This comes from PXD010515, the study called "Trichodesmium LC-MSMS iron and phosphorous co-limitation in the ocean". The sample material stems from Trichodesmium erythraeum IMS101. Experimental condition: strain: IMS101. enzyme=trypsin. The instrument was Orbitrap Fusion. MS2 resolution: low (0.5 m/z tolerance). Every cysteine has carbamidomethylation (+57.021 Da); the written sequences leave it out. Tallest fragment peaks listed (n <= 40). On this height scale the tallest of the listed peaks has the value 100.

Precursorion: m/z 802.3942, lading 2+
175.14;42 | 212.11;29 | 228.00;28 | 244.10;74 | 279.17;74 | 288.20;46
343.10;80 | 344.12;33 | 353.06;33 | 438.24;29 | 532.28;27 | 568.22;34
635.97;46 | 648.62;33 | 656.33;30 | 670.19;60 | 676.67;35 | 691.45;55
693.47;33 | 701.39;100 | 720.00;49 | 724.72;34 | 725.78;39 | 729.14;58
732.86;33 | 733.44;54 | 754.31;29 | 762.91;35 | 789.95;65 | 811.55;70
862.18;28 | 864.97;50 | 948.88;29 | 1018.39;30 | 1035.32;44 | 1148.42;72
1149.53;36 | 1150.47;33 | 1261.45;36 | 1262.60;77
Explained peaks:
175.14 y1
532.28 y4
1035.32 y8
1148.42 y9
1261.45 y10
244.10 b2
343.10 b3
438.24 b4-H2O
1149.53 y9 13C
Candidates, best first:
  NEVIINNQFNQDR (secure)
Calculated monoisotopic mass: 1602.7750 Da
Error: -0.7 ppm
Bond coverage: 6 of 12
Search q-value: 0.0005
From protein: SpoIID/LytB domain (Tery_0918, Q117K8)
Measured neutral mass: 1602.774 Da